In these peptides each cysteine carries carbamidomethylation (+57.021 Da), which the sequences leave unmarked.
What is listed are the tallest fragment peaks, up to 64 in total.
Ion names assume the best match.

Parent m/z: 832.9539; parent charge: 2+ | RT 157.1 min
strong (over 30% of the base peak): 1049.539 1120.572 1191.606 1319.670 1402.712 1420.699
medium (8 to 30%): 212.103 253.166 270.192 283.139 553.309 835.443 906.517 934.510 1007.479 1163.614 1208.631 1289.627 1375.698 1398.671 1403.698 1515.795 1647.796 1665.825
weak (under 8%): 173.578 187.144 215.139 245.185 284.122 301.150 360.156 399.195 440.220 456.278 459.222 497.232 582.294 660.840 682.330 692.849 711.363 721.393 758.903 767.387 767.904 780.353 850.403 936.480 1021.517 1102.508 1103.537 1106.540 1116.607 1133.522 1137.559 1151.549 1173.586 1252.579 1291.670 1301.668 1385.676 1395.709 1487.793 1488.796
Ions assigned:
245.185,y2
1395.709,y14
270.192,b2
553.309,b5
721.393,b7
835.443,b8
934.510,b9
1049.539,b10
1120.572,b11
1191.606,b12
1319.670,b13
456.278,y4-H2O
253.166,b2-NH3
1103.537,b11-NH3
1301.668,b13-H2O
1402.712,b14-H2O
1403.698,b14-NH3
1515.795,b15-H2O
906.517,a9
1163.614,a12
1291.670,a13
187.144,int. TL-CO
215.139,int. TL
283.139,int. PAN
284.122,int. PGE
301.150,int. AQT
497.232,int. PANVD
Best match: LRPGEPANVDAAQTLL
Estimated probability: 99%
Elemental formula: C72H121N21O24
Mass error: +2.3 ppm
Cleavages seen: 10 of 15
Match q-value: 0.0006
Observed mass: 1663.893 Da
Peptide ends: one end was not made by the enzyme

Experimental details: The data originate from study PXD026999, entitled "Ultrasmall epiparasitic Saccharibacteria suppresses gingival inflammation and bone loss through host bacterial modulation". Organism(s): Schaalia odontolytica. Sample details: material: cell wall; medium: brain heart infusion (BHI) broth; time: 24 h growth; extract: mutanolysin-released cell wall proteins. The enzyme used for digestion was trypsin. Recorded on Orbitrap Fusion.